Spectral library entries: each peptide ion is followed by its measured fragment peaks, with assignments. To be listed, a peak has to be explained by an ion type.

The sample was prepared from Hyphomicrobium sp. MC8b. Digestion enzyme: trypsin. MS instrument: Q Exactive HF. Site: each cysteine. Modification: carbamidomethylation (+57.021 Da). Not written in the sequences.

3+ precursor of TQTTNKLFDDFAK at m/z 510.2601
120.081 = 87 <immonium F>
129.102 = 100 <y1-H2O>
130.086 = 53 <y1-NH3>
147.113 = 50 <y1>
175.107 = 12 <internal TT-CO>
185.091 = 5 <internal TT-H2O>
200.139 = 11 <y2-H2O>
203.102 = 13 <internal TT>
212.103 = 6 <b2-H2O>
213.086 = 5 <b2-NH3>
218.149 = 37 <y2>
230.113 = 30 <b2>
235.107 = 6 <internal FD-CO>
243.145 = 17 <internal NK>
263.103 = 13 <internal FD>
356.231 = 5 <internal NKL>
365.218 = 30 <y3>
378.130 = 43 <internal FDD>
449.166 = 5 <internal DDFA>
480.242 = 23 <y4>
491.214 = 6 <internal LFDD>
595.270 = 16 <y5>
742.341 = 42 <y6>
855.427 = 25 <y7>
983.516 = 6 <y8>
1097.555 = 4 <y9>
Estimated confidence: very strong, 99%